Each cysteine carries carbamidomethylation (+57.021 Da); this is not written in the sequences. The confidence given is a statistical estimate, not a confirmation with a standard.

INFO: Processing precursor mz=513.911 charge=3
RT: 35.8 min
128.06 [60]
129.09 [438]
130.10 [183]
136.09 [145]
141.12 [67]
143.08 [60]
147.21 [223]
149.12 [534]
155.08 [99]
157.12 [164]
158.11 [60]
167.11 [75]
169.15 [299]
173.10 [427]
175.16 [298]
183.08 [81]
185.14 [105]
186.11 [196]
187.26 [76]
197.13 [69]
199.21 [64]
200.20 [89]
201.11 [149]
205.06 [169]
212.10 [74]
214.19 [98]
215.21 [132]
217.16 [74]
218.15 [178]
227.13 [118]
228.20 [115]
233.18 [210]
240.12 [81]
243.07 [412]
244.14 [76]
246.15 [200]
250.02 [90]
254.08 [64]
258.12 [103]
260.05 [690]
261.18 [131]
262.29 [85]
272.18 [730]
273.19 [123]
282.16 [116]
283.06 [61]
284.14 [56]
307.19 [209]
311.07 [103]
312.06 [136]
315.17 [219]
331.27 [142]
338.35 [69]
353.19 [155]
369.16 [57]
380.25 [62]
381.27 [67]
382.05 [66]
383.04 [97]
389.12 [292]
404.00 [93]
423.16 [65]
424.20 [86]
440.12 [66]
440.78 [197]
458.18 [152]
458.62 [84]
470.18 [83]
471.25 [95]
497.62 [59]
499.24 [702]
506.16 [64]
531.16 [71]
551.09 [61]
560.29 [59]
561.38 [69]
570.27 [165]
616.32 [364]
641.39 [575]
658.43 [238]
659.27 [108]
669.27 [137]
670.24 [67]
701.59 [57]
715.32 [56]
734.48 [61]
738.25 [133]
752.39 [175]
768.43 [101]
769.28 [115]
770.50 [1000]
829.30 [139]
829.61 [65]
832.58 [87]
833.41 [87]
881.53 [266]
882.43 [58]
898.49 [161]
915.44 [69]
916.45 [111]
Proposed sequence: EAAEEEAHAAEGVVK
How sure: almost certain
Not ruled out: n/a
Mods: none; Formula: C64H102N18O26; Backbone bonds with an ion: 5 of 14; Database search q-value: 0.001; From protein: Uncharacterized protein (AB1Y20_002756, A0AB34J9Y9); Neutral mass: 1538.711 Da; Order not fixed by the main ion series: E1-A2, A7-V13
Peaks accounted for:
m/z 272.18: b3
m/z 129.09: y1-H2O
m/z 173.10: a2
m/z 881.53: y9
m/z 147.21: y1
m/z 246.15: y2
m/z 201.11: b2
m/z 183.08: b2-H2O
m/z 254.08: b3-H2O
m/z 882.43: y9 isotope

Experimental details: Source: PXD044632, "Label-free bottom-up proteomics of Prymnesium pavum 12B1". Sample species: Prymnesium parvum. The protease here was trypsin. The measurements used Orbitrap Fusion as the mass spectrometer and HCD for fragmentation. The fragment scans are low resolution (about ±0.5 m/z).